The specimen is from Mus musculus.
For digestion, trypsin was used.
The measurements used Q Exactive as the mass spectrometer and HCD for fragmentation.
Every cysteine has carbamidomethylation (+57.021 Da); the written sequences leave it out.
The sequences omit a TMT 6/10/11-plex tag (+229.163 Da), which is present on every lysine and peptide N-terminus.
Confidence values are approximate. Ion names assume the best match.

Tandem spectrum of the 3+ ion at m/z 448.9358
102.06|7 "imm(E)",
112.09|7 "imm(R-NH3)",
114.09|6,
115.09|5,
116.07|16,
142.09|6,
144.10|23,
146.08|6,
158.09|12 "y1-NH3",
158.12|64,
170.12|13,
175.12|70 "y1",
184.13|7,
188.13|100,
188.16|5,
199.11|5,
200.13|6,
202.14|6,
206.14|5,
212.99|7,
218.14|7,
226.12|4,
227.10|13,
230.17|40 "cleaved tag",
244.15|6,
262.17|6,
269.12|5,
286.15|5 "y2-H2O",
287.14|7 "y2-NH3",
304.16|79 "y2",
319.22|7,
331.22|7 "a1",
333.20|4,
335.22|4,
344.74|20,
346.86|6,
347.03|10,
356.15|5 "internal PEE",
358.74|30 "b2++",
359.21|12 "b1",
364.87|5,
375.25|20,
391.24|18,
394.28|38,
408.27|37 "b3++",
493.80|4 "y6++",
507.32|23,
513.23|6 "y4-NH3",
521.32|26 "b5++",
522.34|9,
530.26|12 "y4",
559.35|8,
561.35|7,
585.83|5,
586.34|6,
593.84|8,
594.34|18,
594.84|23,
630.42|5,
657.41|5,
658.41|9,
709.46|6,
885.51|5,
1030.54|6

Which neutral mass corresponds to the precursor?
Subtract 1.00728 from the m/z and multiply the result by 3: 1343.786 Da.

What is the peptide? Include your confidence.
{"EKVPEER": "strong, 95%"}

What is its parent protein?
Protein cordon-bleu (Cobl, Q5NBX1), residues 136 to 142.

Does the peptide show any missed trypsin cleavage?
1 (after K2).

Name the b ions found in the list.
b1, b2, b3 and b5.

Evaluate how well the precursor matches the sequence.
The deviation from the calculated m/z of 448.9344 is +3.1 ppm.